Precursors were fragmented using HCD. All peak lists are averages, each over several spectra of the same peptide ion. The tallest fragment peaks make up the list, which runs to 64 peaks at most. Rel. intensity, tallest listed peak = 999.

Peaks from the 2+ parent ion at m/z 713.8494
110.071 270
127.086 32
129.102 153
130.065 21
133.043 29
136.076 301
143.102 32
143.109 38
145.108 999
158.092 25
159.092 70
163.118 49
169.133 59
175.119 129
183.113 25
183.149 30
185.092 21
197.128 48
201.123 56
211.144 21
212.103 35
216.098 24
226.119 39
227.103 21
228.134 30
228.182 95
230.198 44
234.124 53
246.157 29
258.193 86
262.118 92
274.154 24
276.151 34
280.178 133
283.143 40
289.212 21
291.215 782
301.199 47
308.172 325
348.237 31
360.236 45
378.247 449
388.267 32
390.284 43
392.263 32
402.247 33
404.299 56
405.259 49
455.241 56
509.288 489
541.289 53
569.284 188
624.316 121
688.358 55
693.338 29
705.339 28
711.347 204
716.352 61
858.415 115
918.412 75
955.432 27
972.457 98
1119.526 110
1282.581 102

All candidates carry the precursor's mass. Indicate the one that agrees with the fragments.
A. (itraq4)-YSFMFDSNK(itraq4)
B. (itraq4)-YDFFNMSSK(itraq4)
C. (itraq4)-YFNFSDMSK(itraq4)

Candidate C. Compare the matched b and y ions: 4 for A, 4 for B and 13 for C.

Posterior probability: 99%
Assignments: 136.076 [imm(Y)] | 145.108 [whole tag] | 234.124 [internal FN-CO] | 262.118 [internal FN] | 280.178 [a1] | 291.215 [y1] | 308.172 [b1] | 360.236 [y2-H2O] | 378.247 [y2] | 455.241 [b2] | 509.288 [y3] | 541.289 [a3] | 569.284 [b3] | 624.316 [y4] | 688.358 [a4] | 693.338 [y5-H2O] | 705.339 [precursor-NH3 2+] | 711.347 [y5] | 716.352 [b4] | 858.415 [y6] | 918.412 [b6] | 955.432 [y7-NH3] | 972.457 [y7] | 1119.526 [y8]